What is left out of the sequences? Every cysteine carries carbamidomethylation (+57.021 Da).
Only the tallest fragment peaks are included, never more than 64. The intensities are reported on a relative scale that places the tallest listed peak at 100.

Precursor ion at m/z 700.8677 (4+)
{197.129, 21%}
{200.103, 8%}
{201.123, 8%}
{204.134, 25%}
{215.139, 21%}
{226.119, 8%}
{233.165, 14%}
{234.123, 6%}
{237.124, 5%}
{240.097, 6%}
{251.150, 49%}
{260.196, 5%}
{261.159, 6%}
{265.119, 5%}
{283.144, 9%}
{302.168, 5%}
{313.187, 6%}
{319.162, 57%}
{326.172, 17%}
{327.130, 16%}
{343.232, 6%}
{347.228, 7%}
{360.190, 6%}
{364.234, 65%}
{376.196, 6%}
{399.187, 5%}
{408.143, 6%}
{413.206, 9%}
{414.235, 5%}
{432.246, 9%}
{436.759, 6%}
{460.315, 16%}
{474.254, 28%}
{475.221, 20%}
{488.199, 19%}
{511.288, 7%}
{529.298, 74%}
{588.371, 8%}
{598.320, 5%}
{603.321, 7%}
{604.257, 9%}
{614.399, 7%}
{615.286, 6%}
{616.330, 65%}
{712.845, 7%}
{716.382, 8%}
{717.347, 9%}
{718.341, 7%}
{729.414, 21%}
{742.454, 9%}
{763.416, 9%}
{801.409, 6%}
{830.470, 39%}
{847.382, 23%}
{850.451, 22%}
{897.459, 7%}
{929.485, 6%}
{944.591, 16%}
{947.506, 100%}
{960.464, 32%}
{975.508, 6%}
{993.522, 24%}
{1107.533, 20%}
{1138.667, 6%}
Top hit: LHIPWSYEDSLTIAQVPSSTDISLK
Probability: 90%
Alternatives: none found
Elemental formula: C127H198N30O41
Monoisotopic mass: 2799.4331 Da
Precursor error: +3.1 ppm
Bonds covered: 10 of 24
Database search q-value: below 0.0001
Organism: Mus musculus
Neutral mass: 2799.442 Da
Order not fixed by the main ion series: L1-H2, P4-Y7, E8-D9, S10-V16, S19-D21, L24-K25
Peak assignments: b2 (251.150); y2 (260.196); int. SLT (302.168); int. IAQ (313.187); y3 (347.228); b3 (364.234); int. TIAQ (414.235); y4 (460.315); y9++ (474.254); int. PSSTD (488.199); b12-H2O++ (712.845); b6-H2O (716.382); y7 (763.416); y16++ (830.470); y8 (850.451); b7 (897.459); y9-H2O (929.485); y9 (947.506)

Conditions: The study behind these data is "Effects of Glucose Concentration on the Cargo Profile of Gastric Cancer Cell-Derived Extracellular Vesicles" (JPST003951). The biological source of the sample is Mus musculus. Experimental condition: strain: GAN-KP gastric cancer cells; material: extracellular vesicles from conditioned medium. Protease for the digest: trypsin. Source instrument: Q Exactive.